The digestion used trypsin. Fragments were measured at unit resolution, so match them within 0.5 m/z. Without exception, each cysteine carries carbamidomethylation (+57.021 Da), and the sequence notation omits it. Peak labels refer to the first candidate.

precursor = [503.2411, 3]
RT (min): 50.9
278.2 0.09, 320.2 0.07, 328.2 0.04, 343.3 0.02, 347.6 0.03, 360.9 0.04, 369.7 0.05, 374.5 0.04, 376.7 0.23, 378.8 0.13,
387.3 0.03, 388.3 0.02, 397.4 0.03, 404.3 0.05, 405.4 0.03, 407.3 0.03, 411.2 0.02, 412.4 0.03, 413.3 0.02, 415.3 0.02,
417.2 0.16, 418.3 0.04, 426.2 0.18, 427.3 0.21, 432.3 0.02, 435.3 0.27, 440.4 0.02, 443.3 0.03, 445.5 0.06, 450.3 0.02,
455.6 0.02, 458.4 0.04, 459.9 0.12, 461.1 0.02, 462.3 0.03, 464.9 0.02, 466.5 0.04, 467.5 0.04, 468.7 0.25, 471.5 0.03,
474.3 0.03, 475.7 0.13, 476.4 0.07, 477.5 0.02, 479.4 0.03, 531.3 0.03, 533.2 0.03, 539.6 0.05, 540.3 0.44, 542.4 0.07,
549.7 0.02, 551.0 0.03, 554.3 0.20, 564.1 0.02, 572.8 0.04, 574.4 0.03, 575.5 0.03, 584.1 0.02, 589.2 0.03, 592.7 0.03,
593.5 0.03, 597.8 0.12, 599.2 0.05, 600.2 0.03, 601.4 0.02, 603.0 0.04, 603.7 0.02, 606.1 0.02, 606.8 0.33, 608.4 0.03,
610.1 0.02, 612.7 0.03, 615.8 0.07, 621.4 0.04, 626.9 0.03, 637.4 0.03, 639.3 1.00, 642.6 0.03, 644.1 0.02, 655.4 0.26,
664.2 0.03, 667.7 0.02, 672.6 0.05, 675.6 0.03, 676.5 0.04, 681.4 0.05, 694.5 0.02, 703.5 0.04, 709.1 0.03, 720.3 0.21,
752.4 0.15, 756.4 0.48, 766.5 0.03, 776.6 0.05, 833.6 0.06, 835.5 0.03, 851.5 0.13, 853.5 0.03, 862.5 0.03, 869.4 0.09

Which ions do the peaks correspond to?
[(278.2, "y2 +MK"), (407.3, "y3 +E"), (554.3, "y4 +F"), (655.4, "y5 +T"), (756.4, "y6 +T"), (378.8, "y6^2+"), (869.4, "y7 +I"), (435.3, "y7^2+"), (606.8, "y10^2+ +DEV"), (411.2, "b4"), (540.3, "b5 +E"), (639.3, "b6 +V"), (752.4, "b7 +I"), (376.7, "b7^2+"), (853.5, "b8 +T"), (427.3, "b8^2+"), (851.5, "y7-18"), (426.2, "y7-18^2+"), (597.8, "y10-18^2+"), (468.7, "b9-18^2+")]

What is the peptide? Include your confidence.
HGTDEVITTFEMK (prob. 99%)

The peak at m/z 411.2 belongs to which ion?
The identity of the m/z 411.2 peak is b4: the first 4 residues (HGTD), charge 1+.

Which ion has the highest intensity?
Peak m/z 639.3 -> b6: the first 6 residues (HGTDEV), charge 1+.

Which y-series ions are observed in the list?
y2, y3, y4, y5, y6, y7 and y10.